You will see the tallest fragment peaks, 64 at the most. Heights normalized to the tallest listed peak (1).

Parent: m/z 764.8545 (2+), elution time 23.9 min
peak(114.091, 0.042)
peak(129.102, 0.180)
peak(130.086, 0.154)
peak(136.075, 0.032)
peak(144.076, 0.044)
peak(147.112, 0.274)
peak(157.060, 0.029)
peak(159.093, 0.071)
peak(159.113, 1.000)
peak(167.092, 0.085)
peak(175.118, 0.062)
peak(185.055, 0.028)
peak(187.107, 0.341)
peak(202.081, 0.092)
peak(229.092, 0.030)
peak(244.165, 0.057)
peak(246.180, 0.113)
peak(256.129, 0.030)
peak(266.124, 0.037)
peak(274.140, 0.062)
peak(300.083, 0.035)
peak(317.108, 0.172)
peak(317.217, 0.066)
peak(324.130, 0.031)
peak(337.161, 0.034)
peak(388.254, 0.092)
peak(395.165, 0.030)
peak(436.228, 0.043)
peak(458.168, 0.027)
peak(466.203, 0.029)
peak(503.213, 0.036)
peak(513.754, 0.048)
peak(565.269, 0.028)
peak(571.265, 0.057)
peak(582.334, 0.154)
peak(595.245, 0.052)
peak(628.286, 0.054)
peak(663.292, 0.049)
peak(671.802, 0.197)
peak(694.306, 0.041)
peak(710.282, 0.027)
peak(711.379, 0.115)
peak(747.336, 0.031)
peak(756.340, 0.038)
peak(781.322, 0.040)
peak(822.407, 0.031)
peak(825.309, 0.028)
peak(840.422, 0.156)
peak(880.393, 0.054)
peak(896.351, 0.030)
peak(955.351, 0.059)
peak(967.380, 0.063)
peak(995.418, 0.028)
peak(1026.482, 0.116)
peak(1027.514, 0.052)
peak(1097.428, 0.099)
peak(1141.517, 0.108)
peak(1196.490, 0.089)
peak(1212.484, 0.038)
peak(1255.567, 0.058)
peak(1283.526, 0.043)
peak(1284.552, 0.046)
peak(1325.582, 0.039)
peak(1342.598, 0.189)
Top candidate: SVSNDWEEH[Carbamidomethyl]AAVK
Confidence in the match: fairly confident, 90%
Other contenders: none
PTMs: carbamidomethylation on H9
Precursor error: -0.6 ppm
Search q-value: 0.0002
Source protein: Heat shock protein 90 (Q5DK78)
Position in protein: 267-279
Measured neutral mass: 1527.694 Da
Residues the ladder does not order: S1-V2
Marked peaks: 129.10 is y1-H2O, 130.09 is y1-NH3, 147.11 is y1, 159.09 is imm W, 159.11 is a2, 187.11 is b2, 202.08 is internal-SN, 246.18 is y2, 256.13 is b3-H2O, 266.12 is internal-H[Carbamidomethyl]A, 274.14 is b3, 317.11 is internal-SND, 317.22 is y3, 324.13 is internal-EH[Carbamidomethyl], 337.16 is internal-H[Carbamidomethyl]AA, 388.25 is y4, 395.17 is internal-EH[Carbamidomethyl]A, 436.23 is internal-H[Carbamidomethyl]AAV, 466.20 is internal-EH[Carbamidomethyl]AA, 503.21 is b5, 513.75 is y8++, 571.27 is y9++, 582.33 is y5, 628.29 is y10++, 663.29 is y11-NH3++, 671.80 is y11++, 711.38 is y6, 756.34 is precursor-NH3++, 822.41 is y7-H2O, 840.42 is y7, 1141.52 is y9, 1212.48 is b10, 1255.57 is y10, 1283.53 is b11, 1325.58 is y11-NH3, 1342.60 is y11

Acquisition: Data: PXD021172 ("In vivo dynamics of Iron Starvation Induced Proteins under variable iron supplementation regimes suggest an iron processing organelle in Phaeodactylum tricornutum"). Derived from Phaeodactylum tricornutum. Experimental condition: material: cells. Protein digestion was performed with trypsin. Recorded on Q Exactive Plus.